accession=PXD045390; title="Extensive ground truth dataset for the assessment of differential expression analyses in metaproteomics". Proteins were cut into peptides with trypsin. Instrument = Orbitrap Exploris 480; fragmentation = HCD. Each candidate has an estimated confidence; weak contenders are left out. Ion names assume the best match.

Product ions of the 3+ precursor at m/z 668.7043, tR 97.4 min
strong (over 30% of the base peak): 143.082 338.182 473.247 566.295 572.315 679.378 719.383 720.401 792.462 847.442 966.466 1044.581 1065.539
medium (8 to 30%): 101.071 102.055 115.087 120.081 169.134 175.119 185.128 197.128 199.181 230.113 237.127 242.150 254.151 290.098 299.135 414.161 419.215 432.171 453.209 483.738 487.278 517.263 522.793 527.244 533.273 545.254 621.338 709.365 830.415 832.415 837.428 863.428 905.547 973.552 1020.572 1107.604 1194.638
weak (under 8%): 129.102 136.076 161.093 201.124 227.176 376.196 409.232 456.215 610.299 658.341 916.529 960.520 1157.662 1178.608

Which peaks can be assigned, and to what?
y1 = 175.119; y4 = 376.196; y5 = 473.247; y5^2+ = 237.127; y6 = 572.315; y7 = 719.383; y8 = 847.442; y9 = 960.520; b2 = 227.176; b6 = 621.338; b7 = 720.401; b8^2+ = 409.232; b9 = 916.529; b10 = 973.552; b10^2+ = 487.278; b11 = 1044.581; b11^2+ = 522.793; b12 = 1157.662; y5-17 = 456.215; y8-17 = 830.415; a2 = 199.181; int(VP-28) = 169.134; int(AL) = 185.128; int(VP) = 197.128; int(LQ) = 242.150; int(GVP) = 254.151; int(PGSG) = 299.135; Imm-Q = 101.071; Imm-E = 102.055; Imm-F = 120.081

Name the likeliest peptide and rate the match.
1. ILHEAGVPVGALQFVPGSGR	99%
Likely co-fragmented peptide: AASSDILLIDYR [z=2] - b2 = 143.082; b3 = 230.113; y2 = 338.182; b5 = 432.171; y3 = 453.209; b6 = 545.254; y4 = 566.295; b7 = 658.341; y5 = 679.378; y6 = 792.462; y7 = 905.547; y8 = 1020.572; y9 = 1107.604; y10 = 1194.638